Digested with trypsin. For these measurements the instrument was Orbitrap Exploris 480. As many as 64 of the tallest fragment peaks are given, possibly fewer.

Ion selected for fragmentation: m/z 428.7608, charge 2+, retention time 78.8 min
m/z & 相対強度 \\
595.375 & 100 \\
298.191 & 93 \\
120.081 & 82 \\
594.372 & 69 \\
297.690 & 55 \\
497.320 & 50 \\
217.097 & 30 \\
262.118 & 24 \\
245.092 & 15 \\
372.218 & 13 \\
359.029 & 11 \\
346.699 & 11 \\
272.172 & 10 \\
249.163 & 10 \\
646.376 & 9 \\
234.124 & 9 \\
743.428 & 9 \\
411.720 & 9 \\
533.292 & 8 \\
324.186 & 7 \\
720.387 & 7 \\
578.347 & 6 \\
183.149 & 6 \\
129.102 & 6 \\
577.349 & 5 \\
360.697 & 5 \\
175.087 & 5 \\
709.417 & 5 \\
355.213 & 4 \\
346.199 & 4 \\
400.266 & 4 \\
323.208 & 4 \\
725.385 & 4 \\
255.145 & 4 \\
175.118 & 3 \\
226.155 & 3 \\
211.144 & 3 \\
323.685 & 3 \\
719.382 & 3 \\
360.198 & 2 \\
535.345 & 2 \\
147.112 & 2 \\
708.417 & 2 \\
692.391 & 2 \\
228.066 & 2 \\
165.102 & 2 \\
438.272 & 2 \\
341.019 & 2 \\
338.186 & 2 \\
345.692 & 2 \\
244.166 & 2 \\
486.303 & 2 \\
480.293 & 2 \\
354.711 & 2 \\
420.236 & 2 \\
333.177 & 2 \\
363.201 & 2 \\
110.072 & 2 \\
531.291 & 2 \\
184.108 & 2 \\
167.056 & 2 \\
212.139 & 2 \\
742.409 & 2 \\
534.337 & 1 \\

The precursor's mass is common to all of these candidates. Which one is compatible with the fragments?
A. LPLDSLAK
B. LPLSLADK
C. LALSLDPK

Option B.

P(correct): 0.98
Marked peaks:
ion	m/z
y_1-H2O	129.102
y_1	147.112
a_2	183.149
b_2	211.144
y_3	333.177
y_7²⁺	372.218
y_5	533.292
b_6	595.375
y_6	646.376
b_7-H2O	692.391
y_7	743.428